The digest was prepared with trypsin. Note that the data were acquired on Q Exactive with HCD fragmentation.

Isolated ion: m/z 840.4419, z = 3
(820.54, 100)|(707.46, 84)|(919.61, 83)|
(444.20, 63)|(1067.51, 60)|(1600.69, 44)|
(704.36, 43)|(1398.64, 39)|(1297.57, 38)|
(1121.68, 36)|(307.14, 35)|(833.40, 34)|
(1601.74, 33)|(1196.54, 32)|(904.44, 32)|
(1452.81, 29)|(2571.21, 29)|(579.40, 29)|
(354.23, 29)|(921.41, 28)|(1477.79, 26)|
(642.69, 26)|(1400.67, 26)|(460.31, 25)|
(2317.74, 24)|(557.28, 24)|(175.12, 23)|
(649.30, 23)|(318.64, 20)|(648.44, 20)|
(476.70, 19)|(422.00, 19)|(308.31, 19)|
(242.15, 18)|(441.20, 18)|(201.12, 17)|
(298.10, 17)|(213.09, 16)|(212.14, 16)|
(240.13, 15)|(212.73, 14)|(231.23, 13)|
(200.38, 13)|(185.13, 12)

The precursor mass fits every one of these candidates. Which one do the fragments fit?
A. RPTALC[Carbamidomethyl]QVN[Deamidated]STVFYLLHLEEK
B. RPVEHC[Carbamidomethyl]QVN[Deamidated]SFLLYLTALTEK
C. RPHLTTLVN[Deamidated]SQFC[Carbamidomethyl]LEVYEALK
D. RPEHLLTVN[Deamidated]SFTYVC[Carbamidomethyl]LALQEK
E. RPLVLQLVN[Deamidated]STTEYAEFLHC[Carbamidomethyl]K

RPLVLQLVN[Deamidated]STTEYAEFLHC[Carbamidomethyl]K, option E.

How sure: 0.85
Assigned peaks:
m/z 820.54: b7
m/z 707.46: b6
m/z 919.61: b8
m/z 444.20: y3
m/z 1067.51: y8
m/z 1600.69: y13
m/z 704.36: y5
m/z 1398.64: y11
m/z 1297.57: y10
m/z 1121.68: b10
m/z 307.14: y2
m/z 833.40: y6
m/z 1196.54: y9
m/z 904.44: y7
m/z 1452.81: b13
m/z 579.40: b5
m/z 354.23: b6^2
m/z 460.31: b8^2
m/z 557.28: y4
m/z 175.12: b3-H2O^2
m/z 649.30: y10^2
m/z 242.15: int LQ